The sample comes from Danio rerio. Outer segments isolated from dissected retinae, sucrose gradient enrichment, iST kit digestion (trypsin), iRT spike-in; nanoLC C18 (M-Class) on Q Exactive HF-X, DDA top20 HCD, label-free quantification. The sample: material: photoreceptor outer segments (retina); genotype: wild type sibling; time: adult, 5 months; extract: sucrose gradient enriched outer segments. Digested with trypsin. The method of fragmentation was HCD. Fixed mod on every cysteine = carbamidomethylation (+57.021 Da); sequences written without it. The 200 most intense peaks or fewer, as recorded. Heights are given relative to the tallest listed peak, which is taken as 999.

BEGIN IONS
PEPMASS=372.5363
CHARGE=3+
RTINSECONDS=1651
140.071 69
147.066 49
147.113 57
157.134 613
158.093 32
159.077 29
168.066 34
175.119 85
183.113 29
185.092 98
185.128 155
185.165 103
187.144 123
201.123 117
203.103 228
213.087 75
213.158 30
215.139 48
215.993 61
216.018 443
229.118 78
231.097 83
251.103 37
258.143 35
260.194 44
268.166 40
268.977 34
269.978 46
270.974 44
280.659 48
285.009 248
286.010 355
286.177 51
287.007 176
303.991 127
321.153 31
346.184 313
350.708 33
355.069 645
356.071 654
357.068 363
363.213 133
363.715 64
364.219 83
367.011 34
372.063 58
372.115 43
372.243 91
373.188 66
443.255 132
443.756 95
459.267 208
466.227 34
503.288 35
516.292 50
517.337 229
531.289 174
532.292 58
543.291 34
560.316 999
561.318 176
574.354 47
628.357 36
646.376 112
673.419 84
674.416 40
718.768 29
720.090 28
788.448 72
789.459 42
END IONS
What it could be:
- TEPDVGKLEK, probability 90%
Chemical formula: C48H82N12O18 | Theoretical neutral mass: 1114.5870 Da | Intensity explained: 12% | Backbone bonds with an ion: 6 of 9 | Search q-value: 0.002 | Protein match: NADH dehydrogenase [ubiquinone] 1 alpha subcomplex subunit 5 (ndufa5, Q5BJA2) | Position in protein: 61-70 | Species: Danio rerio | Measured neutral mass: 1114.587 Da | Residues the ladder does not order: T1-E2, K7-E9
Peak identities: 147.113 (y1); 203.103 (a2); 213.087 (b2-H2O); 231.097 (b2); 258.143 (y2-H2O); 443.255 (y8++); 443.756 (y8++ iso1); 517.337 (y4); 574.354 (y5); 673.419 (y6); 788.448 (y7)